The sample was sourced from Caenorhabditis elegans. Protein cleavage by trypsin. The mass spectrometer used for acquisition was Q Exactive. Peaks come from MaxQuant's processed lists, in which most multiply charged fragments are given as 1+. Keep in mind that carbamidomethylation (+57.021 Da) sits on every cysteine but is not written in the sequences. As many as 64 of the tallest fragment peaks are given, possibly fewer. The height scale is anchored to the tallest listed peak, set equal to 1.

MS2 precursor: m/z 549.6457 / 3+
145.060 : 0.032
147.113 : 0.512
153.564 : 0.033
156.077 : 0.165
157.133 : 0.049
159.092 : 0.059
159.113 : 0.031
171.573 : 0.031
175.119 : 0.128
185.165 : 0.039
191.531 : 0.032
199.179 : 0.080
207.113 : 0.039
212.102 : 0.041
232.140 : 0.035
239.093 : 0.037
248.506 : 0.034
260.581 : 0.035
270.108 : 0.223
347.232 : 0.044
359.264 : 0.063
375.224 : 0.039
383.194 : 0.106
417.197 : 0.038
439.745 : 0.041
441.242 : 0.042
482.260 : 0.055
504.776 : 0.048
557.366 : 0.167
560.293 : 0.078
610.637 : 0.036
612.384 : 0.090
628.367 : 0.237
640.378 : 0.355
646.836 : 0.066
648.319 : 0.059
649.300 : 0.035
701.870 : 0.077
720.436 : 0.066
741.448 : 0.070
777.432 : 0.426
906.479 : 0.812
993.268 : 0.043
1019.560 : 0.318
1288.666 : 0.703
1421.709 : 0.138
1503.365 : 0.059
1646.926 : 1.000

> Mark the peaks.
{"147.113": "y1", "270.108": "int. PGD", "359.264": "y3", "383.194": "int. LPGD", "482.260": "int. PGDLV", "612.384": "a6", "628.367": "y6", "640.378": "b6", "646.836": "y12++", "741.448": "y7", "777.432": "b7", "906.479": "b8", "1019.560": "b9", "1288.666": "b12", "1646.926": "precursor"}

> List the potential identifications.
#1 RVVEGVHELPGDLVK (0.99)